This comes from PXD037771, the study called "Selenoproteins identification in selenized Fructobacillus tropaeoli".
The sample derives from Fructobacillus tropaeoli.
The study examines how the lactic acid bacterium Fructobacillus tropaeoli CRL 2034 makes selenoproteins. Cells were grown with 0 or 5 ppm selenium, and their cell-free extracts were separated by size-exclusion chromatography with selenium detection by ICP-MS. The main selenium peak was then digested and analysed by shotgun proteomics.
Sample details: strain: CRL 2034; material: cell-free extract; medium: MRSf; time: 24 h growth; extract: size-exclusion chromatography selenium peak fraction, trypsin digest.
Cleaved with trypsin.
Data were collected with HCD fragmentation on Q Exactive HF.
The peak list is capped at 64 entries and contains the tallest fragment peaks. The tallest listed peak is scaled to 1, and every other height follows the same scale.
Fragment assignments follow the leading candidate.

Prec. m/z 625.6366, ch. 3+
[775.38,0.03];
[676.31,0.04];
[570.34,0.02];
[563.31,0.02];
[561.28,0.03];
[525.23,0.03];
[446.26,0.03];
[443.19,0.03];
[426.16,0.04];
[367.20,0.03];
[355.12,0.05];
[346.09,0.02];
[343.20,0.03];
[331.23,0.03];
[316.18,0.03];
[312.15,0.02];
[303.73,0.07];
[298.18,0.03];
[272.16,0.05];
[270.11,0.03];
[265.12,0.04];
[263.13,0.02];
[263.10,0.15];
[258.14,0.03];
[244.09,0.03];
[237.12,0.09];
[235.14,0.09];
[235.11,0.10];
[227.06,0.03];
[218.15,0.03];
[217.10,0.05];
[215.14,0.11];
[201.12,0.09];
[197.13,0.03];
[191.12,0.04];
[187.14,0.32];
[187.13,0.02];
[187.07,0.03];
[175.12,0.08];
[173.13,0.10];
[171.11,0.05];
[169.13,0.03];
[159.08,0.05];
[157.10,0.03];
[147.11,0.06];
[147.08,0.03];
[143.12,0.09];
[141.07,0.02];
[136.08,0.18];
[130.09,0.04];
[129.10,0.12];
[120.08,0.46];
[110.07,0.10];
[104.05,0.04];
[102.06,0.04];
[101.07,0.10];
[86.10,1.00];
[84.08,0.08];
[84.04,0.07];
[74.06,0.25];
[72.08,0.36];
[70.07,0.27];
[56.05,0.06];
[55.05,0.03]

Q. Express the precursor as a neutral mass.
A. Neutral mass: 1873.888 Da; formula: (m/z − 1.00728) × 3.

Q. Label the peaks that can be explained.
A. y1 +K (147.11), y1^2+ (74.06), y2 +A (218.15), y3 +L (331.23), y4 +D (446.26), y5 +D (561.28), y6 +D (676.31), y7 +V (775.38), b2 +QD (244.09), b4 +QA (443.19), y1-H2O (129.10), y1-NH3 (130.09), y2-NH3 (201.12), b2-NH3 (227.06), b3-NH3 (355.12), b4-NH3 (426.16), b5-NH3 (525.23), a1 (101.07), int. TGV (258.14), int. TLT-H2O (298.18), int. TLT (316.18), int. DDD (346.09), V immonium (72.08), Q-NH3 immonium (84.04), K-NH3 immonium (84.08), L/I immonium (86.10)

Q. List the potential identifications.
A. QDQAVDATLTGVDDDLAK (confidence 0.99)